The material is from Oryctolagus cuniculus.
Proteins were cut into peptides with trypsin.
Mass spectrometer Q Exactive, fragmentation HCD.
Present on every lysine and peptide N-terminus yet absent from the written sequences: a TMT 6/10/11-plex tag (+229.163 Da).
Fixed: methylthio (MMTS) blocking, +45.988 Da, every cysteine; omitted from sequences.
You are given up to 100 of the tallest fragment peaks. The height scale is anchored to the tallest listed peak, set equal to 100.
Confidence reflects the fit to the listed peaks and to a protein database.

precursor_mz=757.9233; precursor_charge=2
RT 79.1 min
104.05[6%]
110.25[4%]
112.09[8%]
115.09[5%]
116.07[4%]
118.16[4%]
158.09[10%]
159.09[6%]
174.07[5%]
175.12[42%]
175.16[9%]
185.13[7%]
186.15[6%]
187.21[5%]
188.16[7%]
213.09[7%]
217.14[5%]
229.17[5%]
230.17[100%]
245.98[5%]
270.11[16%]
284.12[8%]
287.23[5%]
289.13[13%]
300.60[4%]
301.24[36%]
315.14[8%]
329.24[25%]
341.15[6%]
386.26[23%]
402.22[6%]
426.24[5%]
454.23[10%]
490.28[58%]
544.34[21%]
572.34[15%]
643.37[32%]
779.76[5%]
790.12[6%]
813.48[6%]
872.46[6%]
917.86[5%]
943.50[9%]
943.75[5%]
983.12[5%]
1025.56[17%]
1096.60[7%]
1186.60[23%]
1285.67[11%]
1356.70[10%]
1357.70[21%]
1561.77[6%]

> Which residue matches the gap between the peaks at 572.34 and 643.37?
Delta = 71.03; match: alanine (A) (residue mass 71.04).

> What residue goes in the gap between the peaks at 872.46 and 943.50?
The distance between the peaks is 71.04, which fits the residue mass of alanine (A), 71.04.

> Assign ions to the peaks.
y1 (175.12), y4 (490.28), y8 (872.46), y9 (943.50), y11 (1186.60), b1 (329.24), b2 (386.26), b3 (572.34), b4 (643.37), b6 (813.48), b8 (1025.56), b9 (1096.60), y1-NH3 (158.09), y2-NH3 (289.13), y3-NH3 (402.22), a1 (301.24), a3 (544.34), internal AL (185.13), internal PD (213.09), internal GPD (270.11), internal PDA (284.12), internal GWA (315.14), internal GPDA (341.15), imm(M) (104.05), imm(R-NH3) (112.09), imm(W) (159.09), tag ion (230.17)

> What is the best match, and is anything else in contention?
VGWALGPDALMR
How sure: confident, 99%

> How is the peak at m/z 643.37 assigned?
Ion b4 is the peak at m/z 643.37: the first 4 residues (VGWA), charge 1+.

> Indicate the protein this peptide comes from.
Kynurenine--oxoglutarate transaminase 1 (KYAT1, A0A5F9CE90), residues 495 to 506.

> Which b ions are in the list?
b1, b2, b3, b4, b6, b8 and b9.